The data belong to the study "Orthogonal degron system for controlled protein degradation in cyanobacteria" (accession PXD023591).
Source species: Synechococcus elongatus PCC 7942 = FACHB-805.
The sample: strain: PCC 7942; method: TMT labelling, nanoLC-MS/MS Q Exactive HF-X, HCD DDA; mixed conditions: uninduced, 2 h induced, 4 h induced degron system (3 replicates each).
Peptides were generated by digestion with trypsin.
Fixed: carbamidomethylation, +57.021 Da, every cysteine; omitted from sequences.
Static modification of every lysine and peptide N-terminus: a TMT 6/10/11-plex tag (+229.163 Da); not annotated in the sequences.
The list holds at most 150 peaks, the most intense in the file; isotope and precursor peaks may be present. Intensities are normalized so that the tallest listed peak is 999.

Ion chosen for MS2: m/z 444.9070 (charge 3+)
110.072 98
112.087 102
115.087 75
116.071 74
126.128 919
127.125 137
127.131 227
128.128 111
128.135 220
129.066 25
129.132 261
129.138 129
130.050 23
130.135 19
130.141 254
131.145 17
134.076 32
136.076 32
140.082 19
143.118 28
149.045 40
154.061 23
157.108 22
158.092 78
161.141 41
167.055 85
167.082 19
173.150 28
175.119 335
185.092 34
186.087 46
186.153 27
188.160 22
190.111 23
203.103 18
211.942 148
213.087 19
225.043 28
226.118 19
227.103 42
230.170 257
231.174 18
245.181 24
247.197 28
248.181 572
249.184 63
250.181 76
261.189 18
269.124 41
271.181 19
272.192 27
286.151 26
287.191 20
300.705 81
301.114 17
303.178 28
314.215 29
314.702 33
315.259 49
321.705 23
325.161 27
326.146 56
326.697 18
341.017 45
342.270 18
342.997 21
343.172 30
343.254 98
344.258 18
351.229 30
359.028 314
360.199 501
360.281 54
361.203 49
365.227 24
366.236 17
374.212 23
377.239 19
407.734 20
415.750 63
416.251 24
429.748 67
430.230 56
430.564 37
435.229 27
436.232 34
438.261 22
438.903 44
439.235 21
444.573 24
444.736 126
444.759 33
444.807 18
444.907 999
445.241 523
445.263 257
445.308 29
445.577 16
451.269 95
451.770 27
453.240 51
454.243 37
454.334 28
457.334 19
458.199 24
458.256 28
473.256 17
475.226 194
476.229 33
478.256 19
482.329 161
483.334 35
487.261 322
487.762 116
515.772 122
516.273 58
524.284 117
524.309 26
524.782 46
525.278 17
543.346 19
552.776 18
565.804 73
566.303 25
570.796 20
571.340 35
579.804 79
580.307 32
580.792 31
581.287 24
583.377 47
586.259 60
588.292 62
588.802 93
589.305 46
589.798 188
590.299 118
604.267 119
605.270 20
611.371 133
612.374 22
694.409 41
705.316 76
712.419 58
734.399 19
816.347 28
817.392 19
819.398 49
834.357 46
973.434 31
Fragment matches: Imm-R-NH3 = 112.087, reporter ion = 126.128, reporter ion = 127.125, reporter ion = 127.131, reporter ion = 128.128, reporter ion = 128.135, reporter ion = 129.132, reporter ion = 129.138, reporter ion = 130.135, reporter ion = 130.141, reporter ion = 131.145, y1-H2O = 157.108, y1-NH3 = 158.092, y1 = 175.119, int(GQ) = 186.087, cleaved tag = 230.170, cleaved tag 13C = 231.174, b2 2+ = 250.181, y2-NH3 = 286.151, int(DGQ) = 301.114, y2 = 303.178, b3 2+ = 314.702, a1 = 315.259, y3-NH3 = 343.172, b1 = 343.254, b1 13C = 344.258, y3 = 360.199, y3 13C = 361.203, b4 2+ = 365.227, b5 2+ = 429.748, prec-H2O 3+ = 438.903, prec-H2O 3+ 13C = 439.235, prec 3+ = 444.907, prec 3+ 13C = 445.241, prec 3+ 13C2 = 445.577, y4-NH3 = 458.199, y4 = 475.226, y4 13C = 476.229, b6-H2O 2+ = 478.256, b2-NH3 = 482.329, b2-NH3 13C = 483.334, b6 2+ = 487.261, b6 2+ 13C = 487.762, b7 2+ = 515.772, b7 2+ 13C = 516.273, b8-H2O 2+ = 570.796, b8 2+ = 579.804, b8 2+ 13C = 580.307, y5-H2O = 586.259, y5 = 604.267, y5 13C = 605.270, b3-NH3 = 611.371, b3-NH3 13C = 612.374, y6 = 705.316, b4-NH3 = 712.419, y7-H2O = 816.347, y7 = 834.357, y8-NH3 = 973.434
First choice: IRETEDGQR (99%)
PTMs: only the fixed ones; Formula: C51[13C]4H94N17[15N]O20; Neutral mass: 1331.699 Da